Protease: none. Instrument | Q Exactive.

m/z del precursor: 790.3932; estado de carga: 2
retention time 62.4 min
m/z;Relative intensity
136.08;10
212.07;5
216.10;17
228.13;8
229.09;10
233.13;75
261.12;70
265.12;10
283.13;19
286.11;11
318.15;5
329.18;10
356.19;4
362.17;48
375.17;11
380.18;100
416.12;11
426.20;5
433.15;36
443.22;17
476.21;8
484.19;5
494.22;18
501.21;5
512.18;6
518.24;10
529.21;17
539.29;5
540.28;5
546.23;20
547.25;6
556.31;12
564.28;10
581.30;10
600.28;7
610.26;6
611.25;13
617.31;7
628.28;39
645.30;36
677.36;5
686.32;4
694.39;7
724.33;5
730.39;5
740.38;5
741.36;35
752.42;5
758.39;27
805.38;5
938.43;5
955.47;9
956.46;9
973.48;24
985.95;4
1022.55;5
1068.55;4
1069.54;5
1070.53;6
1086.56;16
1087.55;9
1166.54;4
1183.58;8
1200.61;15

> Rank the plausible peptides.
NNGM[Oxidation]IVISQLNPYT
Match probability: 99%

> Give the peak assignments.
380.18 → y3
233.13 → internal PY-CO
261.12 → internal PY
362.17 → y3-H2O
628.28 → b6-NH3
433.15 → b4
645.30 → b6
741.36 → b7-NH3
758.39 → b7
973.48 → b9
546.23 → b5
283.13 → y2
494.22 → y4
529.21 → b5-NH3
216.10 → internal SQ
443.22 → internal SQLN
1086.56 → b10
1200.61 → b11
416.12 → b4-NH3
375.17 → internal NPY
286.11 → b3
136.08 → immonium Y
518.24 → a5
329.18 → internal ISQ
581.30 → b6-CH4SO
265.12 → y2-H2O
229.09 → b2
956.46 → b9-NH3
955.47 → b9-H2O
1183.58 → b11-NH3
476.21 → y4-H2O
228.13 → internal LN
617.31 → a6
694.39 → b7-CH4SO
212.07 → b2-NH3
730.39 → a7
1069.54 → b10-NH3
318.15 → internal GM[Oxidation]I
805.38 → y7-NH3
740.38 → b7-H2O
1068.55 → b10-H2O
356.19 → internal QLN